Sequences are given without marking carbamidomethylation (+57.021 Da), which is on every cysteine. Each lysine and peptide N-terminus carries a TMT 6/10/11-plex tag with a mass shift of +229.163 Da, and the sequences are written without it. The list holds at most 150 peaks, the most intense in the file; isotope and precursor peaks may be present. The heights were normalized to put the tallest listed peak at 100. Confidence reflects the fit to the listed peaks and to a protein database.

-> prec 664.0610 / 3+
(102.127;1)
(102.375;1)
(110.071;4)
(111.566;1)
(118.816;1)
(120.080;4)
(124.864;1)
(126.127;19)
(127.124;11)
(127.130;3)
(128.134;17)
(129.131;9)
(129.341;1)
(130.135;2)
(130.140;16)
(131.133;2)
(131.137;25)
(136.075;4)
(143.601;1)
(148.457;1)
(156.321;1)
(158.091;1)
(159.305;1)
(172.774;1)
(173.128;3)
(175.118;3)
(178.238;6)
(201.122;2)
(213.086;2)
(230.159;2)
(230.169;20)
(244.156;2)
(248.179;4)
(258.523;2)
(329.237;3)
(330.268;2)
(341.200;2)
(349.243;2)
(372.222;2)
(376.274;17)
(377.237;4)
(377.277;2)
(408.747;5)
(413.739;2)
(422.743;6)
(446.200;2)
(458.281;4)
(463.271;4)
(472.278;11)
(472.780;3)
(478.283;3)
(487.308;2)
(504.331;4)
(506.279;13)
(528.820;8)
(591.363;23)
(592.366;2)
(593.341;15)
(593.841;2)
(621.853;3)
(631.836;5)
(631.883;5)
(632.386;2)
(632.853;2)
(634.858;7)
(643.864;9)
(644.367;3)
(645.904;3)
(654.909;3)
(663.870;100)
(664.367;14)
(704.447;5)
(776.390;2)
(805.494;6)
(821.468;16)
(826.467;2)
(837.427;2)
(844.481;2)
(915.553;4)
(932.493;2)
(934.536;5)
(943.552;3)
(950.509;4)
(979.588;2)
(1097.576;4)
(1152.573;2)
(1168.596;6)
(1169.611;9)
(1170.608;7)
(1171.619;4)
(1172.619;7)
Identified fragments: 376.274 y1, 504.331 y2, 591.363 y3, 704.447 y4, 805.494 y5, 934.536 y6, 372.222 b5++, 844.481 b6, 422.743 b6++, 943.552 b7, 472.278 b7++, 528.820 b8++, 593.341 b9++, 643.864 b10++, 487.308 y2-NH3, 244.156 y2-NH3++, 826.467 b6-H2O, 413.739 b6-H2O++, 463.271 b7-H2O++, 634.858 b10-H2O++, 915.553 a7, 173.128 int(TV-CO), 201.122 int(TV), 230.169 intact tag, 126.127 tag reporter, 127.124 tag reporter, 127.130 tag reporter, 128.134 tag reporter, 129.131 tag reporter, 130.135 tag reporter, 130.140 tag reporter, 131.133 tag reporter, 131.137 tag reporter, 377.277 y1 M+1, 472.780 b7++ M+1, 592.366 y3 M+1, 593.841 b9++ M+1, 644.367 b10++ M+1
Sequences that fit:
#1 RGNVSTVIETISQK: almost certain
Formula: C80[13C]8H154N22[15N]2O27
Theoretical neutral mass: 1989.1624 Da
Bond coverage: 9 of 13
Residues the ladder does not order: R1-S5

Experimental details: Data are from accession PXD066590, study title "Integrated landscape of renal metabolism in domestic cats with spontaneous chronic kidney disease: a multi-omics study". The sample derives from Felis catus. Sample details: material: kidney cortex. Enzyme: trypsin. The experiment used Orbitrap Fusion Lumos as its mass spectrometer.